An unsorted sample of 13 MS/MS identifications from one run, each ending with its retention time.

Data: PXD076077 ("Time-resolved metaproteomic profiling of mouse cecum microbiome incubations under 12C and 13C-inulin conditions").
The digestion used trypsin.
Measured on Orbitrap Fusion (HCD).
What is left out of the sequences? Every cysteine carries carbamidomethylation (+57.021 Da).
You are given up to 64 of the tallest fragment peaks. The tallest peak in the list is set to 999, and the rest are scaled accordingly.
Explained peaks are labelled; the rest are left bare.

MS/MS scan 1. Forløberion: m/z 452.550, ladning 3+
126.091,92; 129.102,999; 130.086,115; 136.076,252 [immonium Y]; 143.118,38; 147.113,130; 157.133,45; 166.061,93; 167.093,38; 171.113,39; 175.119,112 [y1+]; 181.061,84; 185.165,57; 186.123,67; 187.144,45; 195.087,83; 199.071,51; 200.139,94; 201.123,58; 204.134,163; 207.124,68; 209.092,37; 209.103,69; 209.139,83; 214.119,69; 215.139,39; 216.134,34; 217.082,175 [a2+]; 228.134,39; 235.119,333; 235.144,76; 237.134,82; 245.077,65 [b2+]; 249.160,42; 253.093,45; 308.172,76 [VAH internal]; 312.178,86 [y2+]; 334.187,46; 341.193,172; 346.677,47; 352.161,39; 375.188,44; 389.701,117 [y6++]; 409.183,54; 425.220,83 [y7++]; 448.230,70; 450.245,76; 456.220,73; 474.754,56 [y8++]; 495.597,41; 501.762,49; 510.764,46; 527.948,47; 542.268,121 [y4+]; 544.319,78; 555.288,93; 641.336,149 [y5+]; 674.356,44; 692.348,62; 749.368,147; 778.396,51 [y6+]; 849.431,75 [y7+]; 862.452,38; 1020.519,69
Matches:
1. DEYVAHVTEHR: 99%
Probably co-isolated: TKPHVNIGTIGHVDHGK [z=4] - y1+ (147.113), y2+ (204.134), y3+ (341.193), y4+ (456.220), y5+ (555.288), y6+ (692.348), y7+ (749.368), y8+ (862.452), y10+ (1020.519)
RT (min): 12.1

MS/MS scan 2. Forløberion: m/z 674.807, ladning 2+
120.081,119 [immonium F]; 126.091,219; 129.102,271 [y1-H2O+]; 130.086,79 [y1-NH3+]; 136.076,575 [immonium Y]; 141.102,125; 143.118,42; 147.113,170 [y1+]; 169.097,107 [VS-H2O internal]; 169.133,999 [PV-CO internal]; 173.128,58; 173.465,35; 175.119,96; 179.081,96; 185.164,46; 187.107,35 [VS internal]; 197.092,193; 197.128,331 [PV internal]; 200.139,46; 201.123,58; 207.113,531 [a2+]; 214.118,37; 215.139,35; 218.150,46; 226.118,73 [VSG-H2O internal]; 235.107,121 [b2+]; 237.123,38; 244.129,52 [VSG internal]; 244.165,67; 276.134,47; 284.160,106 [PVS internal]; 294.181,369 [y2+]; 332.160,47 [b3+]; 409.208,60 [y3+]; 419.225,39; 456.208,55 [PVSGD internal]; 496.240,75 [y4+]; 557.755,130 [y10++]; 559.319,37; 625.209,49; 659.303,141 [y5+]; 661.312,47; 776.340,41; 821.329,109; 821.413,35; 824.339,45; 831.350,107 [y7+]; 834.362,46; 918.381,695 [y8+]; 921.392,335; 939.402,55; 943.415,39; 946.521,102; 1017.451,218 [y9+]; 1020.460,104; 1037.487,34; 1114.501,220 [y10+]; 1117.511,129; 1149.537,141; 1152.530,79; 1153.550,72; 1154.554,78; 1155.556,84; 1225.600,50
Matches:
1. AYPVSGDYSDFK: 99%
RT (min): 35.4

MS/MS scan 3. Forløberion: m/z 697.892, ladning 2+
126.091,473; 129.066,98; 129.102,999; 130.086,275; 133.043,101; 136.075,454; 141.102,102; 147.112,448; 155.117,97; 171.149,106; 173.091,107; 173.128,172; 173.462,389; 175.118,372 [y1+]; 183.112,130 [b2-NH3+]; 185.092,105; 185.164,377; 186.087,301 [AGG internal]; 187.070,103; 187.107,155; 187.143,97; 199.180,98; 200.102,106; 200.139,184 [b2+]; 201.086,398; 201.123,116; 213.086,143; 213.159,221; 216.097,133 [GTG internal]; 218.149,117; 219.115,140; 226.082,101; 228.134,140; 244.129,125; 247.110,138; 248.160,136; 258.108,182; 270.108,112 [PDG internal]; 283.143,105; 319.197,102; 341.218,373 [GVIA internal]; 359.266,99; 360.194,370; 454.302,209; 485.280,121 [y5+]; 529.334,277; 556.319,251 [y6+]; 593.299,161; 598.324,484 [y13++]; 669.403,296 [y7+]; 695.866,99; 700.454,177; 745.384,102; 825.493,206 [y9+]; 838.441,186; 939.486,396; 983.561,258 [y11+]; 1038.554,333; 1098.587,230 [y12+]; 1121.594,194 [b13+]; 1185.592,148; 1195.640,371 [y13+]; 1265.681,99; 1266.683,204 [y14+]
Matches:
1. KAPDGTGVIAGGPVR: 99%
RT (min): 17.5

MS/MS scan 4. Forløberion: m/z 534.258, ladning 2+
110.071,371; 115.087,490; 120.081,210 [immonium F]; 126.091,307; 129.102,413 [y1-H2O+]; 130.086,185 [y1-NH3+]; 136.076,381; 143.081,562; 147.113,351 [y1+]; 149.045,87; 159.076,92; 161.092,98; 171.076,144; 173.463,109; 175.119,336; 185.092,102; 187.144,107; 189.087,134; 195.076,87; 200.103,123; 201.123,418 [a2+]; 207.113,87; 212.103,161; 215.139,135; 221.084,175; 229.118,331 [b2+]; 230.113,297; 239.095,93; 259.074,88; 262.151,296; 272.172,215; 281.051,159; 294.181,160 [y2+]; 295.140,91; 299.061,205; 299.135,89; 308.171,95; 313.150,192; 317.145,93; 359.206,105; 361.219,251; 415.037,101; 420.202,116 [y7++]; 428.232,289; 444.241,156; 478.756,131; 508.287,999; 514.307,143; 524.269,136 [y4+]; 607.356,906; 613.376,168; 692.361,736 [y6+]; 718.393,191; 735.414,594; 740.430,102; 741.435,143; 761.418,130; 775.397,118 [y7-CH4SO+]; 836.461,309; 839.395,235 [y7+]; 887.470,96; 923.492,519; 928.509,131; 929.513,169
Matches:
1. VEM(ox)PATEFK: 99%
Probably co-isolated: AASTQVFVSR [z=2] - b2+ (143.081), y1+ (175.119), b3+ (230.113), y2+ (262.151), y3+ (361.219), y4+ (508.287), y5+ (607.356), y6+ (735.414), y7+ (836.461), y8+ (923.492)
RT (min): 16.3

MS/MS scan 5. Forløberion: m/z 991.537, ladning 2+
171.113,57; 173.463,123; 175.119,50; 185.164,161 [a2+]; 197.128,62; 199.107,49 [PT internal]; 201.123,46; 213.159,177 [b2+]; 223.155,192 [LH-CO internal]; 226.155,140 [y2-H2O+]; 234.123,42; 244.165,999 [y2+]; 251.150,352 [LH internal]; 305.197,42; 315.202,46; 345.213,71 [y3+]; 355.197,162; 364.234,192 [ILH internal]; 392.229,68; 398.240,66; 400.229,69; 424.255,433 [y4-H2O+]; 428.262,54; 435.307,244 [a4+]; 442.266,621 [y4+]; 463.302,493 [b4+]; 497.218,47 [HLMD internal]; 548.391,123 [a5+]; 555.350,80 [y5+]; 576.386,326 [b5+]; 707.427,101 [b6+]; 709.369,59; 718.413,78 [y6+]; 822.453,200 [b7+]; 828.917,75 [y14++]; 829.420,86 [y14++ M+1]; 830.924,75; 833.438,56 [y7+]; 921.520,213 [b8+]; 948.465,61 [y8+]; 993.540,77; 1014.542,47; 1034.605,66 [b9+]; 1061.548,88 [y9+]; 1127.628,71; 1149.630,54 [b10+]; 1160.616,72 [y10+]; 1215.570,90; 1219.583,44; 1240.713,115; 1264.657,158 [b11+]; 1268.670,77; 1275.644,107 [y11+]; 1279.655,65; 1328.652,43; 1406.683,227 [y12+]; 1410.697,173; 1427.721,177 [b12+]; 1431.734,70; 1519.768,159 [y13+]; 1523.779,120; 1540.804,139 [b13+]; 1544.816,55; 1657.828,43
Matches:
1. VILHLMDVIDDYIPTPK: 99%
Probably co-isolated: VADNDLIILDQLTLEAPK [z=2] - b2+ (171.113), y3+ (315.202), y9+ (1014.542), y10+ (1127.628), y11+ (1240.713)
RT (min): 76.9

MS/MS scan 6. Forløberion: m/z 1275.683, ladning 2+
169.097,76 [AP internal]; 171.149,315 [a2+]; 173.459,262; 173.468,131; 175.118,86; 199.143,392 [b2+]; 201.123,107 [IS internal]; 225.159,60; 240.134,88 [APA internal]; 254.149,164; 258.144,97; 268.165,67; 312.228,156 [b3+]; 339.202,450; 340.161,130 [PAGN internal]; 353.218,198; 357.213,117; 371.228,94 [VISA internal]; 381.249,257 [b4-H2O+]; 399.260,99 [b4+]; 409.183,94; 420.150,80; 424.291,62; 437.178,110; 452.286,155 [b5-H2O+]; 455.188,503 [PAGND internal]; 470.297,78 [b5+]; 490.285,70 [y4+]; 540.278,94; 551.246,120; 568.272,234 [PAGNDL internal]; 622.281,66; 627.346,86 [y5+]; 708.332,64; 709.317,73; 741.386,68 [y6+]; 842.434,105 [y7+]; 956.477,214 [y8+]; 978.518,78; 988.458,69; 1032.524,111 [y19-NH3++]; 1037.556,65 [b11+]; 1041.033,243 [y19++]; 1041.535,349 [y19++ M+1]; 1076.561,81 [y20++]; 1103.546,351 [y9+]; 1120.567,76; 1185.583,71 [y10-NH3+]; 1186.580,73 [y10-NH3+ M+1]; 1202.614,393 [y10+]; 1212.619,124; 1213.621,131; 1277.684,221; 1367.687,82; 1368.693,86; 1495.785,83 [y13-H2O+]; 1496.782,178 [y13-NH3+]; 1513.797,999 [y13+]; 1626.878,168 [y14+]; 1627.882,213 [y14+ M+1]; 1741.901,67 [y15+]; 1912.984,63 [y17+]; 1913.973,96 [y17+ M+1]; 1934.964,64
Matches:
1. VVISAPAGNDLPTIVFNTNHETLK: 99%
RT (min): 64.3

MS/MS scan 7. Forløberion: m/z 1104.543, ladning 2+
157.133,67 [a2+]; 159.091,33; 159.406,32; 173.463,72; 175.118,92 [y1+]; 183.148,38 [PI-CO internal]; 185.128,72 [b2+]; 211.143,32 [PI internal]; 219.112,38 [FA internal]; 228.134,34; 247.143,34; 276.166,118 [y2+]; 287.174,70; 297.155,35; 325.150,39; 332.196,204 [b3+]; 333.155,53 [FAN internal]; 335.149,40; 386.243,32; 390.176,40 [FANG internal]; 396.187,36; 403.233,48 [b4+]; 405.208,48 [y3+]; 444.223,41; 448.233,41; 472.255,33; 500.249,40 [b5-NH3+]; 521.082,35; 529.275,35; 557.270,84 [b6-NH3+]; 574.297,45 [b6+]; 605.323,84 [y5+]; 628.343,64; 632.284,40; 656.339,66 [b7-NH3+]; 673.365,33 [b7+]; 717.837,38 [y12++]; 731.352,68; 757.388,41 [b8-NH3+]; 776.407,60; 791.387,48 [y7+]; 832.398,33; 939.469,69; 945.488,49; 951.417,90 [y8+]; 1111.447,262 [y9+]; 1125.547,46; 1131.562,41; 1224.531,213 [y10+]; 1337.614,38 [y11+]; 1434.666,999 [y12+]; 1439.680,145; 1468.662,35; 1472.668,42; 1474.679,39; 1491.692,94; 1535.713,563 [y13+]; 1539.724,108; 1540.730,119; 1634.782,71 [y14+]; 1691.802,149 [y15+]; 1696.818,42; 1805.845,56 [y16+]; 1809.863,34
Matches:
1. ALFANGVTPIICCGESLETR: 99%
RT (min): 69.5

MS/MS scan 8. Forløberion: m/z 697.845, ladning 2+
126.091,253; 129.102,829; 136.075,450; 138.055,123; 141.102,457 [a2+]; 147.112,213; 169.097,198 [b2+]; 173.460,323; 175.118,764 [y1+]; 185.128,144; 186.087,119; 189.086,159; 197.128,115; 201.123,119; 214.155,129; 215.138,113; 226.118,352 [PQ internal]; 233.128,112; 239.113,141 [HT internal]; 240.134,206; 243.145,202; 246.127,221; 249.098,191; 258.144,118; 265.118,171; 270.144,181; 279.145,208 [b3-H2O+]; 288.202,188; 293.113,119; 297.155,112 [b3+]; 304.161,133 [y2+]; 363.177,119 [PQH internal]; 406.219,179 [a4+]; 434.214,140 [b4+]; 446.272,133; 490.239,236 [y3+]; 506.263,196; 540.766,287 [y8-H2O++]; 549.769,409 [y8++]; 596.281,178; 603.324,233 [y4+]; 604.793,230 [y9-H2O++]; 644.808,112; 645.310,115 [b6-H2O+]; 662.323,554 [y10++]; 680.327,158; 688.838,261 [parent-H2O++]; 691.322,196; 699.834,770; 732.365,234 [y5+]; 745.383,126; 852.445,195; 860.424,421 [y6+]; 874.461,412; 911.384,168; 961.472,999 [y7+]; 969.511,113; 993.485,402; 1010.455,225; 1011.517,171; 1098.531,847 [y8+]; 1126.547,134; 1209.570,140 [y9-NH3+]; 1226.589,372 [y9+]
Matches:
1. APQHTQEIWER: 99%
RT (min): 15.9

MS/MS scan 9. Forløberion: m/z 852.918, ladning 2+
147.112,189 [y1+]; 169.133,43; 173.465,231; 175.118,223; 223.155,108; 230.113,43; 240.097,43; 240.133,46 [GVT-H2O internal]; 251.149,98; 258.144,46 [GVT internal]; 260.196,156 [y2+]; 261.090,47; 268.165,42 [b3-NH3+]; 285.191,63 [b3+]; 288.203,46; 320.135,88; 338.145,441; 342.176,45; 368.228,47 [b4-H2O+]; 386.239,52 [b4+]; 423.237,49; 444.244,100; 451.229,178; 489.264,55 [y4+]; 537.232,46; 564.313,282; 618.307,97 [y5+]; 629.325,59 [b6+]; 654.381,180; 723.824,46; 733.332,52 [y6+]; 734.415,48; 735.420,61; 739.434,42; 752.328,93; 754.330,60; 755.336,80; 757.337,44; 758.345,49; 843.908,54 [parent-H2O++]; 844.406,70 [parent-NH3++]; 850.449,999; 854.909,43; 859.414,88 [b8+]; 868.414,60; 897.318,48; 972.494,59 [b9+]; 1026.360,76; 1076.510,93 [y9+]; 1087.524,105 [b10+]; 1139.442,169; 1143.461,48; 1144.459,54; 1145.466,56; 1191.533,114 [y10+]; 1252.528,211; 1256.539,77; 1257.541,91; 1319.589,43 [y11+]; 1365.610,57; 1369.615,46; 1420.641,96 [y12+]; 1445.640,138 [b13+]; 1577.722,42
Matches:
1. KGVTQDTELDENDLK: 99%
Probably co-isolated: AEHIILECTECGDR [z=2] - y1+ (175.118), b3+ (338.145), b4+ (451.229), b5+ (564.313), y7+ (897.318), y8+ (1026.360), y9+ (1139.442), y10+ (1252.528), y11+ (1365.610)
RT (min): 21.8

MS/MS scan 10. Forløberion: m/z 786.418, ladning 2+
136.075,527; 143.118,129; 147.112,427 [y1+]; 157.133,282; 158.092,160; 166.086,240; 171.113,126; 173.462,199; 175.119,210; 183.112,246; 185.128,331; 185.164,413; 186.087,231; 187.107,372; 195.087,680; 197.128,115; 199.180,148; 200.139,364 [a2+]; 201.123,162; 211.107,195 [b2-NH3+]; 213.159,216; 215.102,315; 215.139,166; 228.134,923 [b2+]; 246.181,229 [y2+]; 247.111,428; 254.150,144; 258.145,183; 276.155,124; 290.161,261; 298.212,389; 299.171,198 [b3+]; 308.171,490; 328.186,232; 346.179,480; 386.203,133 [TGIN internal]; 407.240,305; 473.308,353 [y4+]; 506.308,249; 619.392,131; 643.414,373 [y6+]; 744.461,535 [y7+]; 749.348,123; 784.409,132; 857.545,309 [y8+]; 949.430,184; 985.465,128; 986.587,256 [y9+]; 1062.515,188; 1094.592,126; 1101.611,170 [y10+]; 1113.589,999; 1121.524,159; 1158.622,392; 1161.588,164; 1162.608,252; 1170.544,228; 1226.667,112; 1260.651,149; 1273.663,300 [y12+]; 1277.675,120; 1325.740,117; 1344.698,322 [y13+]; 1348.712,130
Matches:
1. INADGDELTGINIVK: 99%
RT (min): 49.0

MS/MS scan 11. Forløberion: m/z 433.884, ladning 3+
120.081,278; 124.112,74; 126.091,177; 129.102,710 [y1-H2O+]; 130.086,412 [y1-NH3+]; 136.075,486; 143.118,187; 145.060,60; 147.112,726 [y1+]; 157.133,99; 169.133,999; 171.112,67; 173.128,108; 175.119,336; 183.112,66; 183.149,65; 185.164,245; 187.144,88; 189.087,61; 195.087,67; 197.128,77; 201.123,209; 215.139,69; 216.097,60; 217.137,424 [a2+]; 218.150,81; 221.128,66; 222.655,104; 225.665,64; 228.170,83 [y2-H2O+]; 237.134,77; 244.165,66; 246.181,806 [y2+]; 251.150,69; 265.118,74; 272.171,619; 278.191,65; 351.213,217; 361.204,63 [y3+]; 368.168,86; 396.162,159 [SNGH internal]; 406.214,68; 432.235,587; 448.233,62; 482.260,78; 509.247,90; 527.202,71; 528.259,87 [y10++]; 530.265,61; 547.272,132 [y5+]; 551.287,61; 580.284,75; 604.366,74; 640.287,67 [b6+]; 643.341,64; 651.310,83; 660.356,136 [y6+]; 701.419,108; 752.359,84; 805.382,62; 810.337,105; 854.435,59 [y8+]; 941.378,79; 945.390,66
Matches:
1. LMSNGHIADDVK: 99%
RT (min): 15.2

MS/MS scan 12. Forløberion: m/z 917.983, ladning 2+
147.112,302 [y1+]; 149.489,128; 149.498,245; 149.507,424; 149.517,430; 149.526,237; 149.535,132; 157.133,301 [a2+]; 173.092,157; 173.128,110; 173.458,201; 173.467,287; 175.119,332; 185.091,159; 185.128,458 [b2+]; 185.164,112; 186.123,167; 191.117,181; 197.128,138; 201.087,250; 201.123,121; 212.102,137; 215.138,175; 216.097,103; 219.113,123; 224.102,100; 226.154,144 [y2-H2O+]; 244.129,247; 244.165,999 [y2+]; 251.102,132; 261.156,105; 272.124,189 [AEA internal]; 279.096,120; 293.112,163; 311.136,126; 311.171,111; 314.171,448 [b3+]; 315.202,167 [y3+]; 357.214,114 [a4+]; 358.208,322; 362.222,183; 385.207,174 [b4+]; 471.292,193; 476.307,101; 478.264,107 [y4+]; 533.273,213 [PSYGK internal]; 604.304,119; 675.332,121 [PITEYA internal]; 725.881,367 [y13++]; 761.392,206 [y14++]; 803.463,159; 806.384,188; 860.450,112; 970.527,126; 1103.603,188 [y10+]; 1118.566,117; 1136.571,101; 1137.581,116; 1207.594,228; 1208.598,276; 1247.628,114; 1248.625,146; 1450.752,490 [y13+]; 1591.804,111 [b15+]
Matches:
1. LAEAPSYGKPITEYAPK: 99%
RT (min): 35.5

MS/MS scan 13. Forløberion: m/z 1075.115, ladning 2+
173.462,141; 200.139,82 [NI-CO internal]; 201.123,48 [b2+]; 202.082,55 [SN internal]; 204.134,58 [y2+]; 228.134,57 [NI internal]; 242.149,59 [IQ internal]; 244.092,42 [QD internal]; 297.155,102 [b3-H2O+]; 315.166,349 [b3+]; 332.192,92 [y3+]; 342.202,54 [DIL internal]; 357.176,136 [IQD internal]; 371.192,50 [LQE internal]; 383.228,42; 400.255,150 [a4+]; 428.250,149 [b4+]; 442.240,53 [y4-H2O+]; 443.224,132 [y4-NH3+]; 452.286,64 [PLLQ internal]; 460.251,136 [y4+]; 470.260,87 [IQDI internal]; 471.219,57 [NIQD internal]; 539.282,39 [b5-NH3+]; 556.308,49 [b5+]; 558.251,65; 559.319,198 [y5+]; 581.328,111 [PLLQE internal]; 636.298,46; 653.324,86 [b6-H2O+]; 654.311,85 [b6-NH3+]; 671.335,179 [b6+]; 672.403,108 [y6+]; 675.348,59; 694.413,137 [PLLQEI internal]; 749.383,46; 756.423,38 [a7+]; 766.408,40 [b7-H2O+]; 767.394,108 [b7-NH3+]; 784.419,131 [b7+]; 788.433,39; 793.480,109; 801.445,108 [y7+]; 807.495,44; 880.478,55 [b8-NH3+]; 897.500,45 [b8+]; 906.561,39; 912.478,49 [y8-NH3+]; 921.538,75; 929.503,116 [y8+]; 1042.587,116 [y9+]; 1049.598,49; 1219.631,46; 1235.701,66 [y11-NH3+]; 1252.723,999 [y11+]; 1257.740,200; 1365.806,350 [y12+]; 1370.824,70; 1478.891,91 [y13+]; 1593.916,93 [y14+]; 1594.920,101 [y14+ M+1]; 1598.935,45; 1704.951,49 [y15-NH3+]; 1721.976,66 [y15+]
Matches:
1. ISNIQDILPLLQEIVQQGK: 99%
RT (min): 81.3